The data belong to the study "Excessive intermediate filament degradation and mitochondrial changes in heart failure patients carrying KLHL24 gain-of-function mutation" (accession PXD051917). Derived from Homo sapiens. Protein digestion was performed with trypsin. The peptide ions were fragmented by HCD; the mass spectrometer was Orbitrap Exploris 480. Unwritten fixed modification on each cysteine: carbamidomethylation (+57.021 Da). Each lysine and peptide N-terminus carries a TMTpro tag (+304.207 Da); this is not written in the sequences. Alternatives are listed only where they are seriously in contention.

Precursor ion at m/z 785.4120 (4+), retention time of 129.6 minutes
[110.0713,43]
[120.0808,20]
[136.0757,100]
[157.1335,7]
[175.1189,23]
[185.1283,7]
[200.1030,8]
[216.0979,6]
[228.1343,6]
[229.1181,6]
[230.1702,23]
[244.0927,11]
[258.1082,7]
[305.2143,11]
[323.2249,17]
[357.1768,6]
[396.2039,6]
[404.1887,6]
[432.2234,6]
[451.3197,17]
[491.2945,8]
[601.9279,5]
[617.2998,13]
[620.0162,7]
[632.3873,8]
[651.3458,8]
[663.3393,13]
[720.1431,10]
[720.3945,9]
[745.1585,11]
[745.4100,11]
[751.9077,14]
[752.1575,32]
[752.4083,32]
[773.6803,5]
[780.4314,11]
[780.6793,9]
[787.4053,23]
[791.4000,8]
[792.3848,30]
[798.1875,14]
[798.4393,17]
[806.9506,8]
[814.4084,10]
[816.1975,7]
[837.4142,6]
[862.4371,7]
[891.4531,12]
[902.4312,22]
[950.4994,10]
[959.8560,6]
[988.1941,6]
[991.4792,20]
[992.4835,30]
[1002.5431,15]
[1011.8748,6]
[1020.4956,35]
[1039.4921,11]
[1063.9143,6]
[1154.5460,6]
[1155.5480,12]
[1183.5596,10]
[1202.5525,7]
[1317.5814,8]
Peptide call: WGDEVEYMLVSFDHENKK - near certain
Modifications: only the fixed ones
Chemical formula: C124[13C]21H219N27[15N]6O41S
Precursor mass error: -4.0 ppm
Share of listed intensity explained: 37%
Cleavages seen: 9 of 17
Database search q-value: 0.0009
Taxon: Homo sapiens
Neutral mass: 3137.619 Da
Marked peaks: 451.3197 y1, 632.3873 y5++, 806.9506 y8++, 491.2945 b1, 663.3393 b3, 792.3848 b4, 891.4531 b5, 1020.4956 b6, 1183.5596 b7, 798.4393 y8-NH3++, 110.0713 imm H, 120.0808 imm F, 136.0757 imm Y, 305.2143 intact tag